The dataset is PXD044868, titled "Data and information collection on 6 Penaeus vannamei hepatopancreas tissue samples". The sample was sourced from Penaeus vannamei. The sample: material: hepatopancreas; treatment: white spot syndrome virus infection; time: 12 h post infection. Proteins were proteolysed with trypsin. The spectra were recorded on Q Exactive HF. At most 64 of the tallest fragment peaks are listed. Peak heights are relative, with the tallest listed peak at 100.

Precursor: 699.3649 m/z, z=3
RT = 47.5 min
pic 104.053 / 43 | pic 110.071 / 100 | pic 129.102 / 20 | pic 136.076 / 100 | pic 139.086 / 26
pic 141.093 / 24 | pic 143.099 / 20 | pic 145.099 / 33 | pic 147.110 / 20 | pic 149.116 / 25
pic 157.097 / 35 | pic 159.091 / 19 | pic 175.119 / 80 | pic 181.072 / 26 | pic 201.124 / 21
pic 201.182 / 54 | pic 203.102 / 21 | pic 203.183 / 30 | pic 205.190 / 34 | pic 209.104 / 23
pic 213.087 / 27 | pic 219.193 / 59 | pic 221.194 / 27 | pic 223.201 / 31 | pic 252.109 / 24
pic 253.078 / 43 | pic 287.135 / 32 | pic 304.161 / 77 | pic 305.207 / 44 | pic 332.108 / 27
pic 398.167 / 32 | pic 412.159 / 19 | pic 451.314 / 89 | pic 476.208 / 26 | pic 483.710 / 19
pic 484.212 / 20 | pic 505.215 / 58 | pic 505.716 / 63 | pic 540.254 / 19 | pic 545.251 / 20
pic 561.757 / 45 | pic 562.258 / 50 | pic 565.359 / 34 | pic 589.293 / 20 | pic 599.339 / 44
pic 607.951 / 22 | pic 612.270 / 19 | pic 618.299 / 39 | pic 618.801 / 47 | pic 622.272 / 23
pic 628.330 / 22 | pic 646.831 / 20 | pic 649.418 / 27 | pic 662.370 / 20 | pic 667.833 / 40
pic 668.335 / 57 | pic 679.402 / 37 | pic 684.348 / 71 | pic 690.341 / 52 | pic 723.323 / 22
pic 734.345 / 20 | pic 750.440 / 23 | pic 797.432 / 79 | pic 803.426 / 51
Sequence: [+304.2054]-SYQ[+0.9840]LPDGQVITIGN[+0.9840]ER (95%)
Modifications: an iTRAQ 8-plex tag on the N-terminus, deamidation on Q3 and deamidation on N14 | Calculated mass: 2095.0740 Da | Mass error: -0.5 ppm | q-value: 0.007 | Protein match: Beta-actin (C7M84_010919, A0A423T2P8)
Peaks accounted for:
pic 104.053 / 43 <unassigned> | pic 110.071 / 100 <unassigned> | pic 129.102 / 20 <unassigned> | pic 136.076 / 100 <Y immonium> | pic 139.086 / 26 <unassigned>
pic 141.093 / 24 <unassigned> | pic 143.099 / 20 <unassigned> | pic 145.099 / 33 <unassigned> | pic 147.110 / 20 <unassigned> | pic 149.116 / 25 <unassigned>
pic 157.097 / 35 <unassigned> | pic 159.091 / 19 <unassigned> | pic 175.119 / 80 <y1> | pic 181.072 / 26 <unassigned> | pic 201.124 / 21 <unassigned>
pic 201.182 / 54 <unassigned> | pic 203.102 / 21 <unassigned> | pic 203.183 / 30 <unassigned> | pic 205.190 / 34 <unassigned> | pic 209.104 / 23 <unassigned>
pic 213.087 / 27 <unassigned> | pic 219.193 / 59 <unassigned> | pic 221.194 / 27 <unassigned> | pic 223.201 / 31 <unassigned> | pic 252.109 / 24 <unassigned>
pic 253.078 / 43 <unassigned> | pic 287.135 / 32 <y2-NH3> | pic 304.161 / 77 <y2> | pic 305.207 / 44 <unassigned> | pic 332.108 / 27 <unassigned>
pic 398.167 / 32 <int(PDGQ)> | pic 412.159 / 19 <unassigned> | pic 451.314 / 89 <unassigned> | pic 476.208 / 26 <y4> | pic 483.710 / 19 <unassigned>
pic 484.212 / 20 <unassigned> | pic 505.215 / 58 <unassigned> | pic 505.716 / 63 <unassigned> | pic 540.254 / 19 <unassigned> | pic 545.251 / 20 <unassigned>
pic 561.757 / 45 <unassigned> | pic 562.258 / 50 <unassigned> | pic 565.359 / 34 <unassigned> | pic 589.293 / 20 <y5> | pic 599.339 / 44 <unassigned>
pic 607.951 / 22 <unassigned> | pic 612.270 / 19 <unassigned> | pic 618.299 / 39 <unassigned> | pic 618.801 / 47 <unassigned> | pic 622.272 / 23 <unassigned>
pic 628.330 / 22 <unassigned> | pic 646.831 / 20 <unassigned> | pic 649.418 / 27 <unassigned> | pic 662.370 / 20 <unassigned> | pic 667.833 / 40 <unassigned>
pic 668.335 / 57 <unassigned> | pic 679.402 / 37 <unassigned> | pic 684.348 / 71 <b3> | pic 690.341 / 52 <y6> | pic 723.323 / 22 <unassigned>
pic 734.345 / 20 <unassigned> | pic 750.440 / 23 <unassigned> | pic 797.432 / 79 <b4> | pic 803.426 / 51 <y7>